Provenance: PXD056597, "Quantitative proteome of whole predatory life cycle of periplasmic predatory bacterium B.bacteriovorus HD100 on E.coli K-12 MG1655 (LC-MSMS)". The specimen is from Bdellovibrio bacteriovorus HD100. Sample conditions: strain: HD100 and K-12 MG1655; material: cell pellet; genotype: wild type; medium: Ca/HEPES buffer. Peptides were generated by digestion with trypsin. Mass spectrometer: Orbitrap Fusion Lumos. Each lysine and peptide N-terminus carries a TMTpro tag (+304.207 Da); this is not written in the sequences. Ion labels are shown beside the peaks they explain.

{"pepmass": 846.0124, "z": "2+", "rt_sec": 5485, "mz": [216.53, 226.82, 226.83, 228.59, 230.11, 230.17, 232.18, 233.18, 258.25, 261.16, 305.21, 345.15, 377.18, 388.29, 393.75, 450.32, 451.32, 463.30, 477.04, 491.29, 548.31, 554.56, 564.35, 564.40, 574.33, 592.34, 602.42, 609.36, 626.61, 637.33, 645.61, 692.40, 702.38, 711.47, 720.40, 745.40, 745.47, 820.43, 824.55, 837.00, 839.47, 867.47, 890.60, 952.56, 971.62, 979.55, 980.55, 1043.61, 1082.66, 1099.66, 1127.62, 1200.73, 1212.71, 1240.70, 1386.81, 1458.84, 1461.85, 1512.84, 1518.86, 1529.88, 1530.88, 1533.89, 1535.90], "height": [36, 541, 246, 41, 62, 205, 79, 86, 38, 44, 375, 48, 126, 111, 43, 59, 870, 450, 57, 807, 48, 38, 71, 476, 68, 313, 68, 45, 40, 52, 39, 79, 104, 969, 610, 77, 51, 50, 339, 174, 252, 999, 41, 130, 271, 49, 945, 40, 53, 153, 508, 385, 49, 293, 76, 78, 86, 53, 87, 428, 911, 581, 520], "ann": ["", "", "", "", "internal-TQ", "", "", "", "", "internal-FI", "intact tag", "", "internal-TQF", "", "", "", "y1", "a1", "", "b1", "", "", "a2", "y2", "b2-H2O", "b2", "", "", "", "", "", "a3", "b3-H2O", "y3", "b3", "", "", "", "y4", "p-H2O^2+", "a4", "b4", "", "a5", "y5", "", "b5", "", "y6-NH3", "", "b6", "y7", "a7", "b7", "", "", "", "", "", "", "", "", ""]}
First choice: WTQFIFLK
Posterior probability: 99%
Molecular formula: C72[13C]14H129N13[15N]4O17; Error: -0.1 ppm; Cleavages seen: 7 of 7; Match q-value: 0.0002; Measured neutral mass: 1690.010 Da; Order taken from the database: none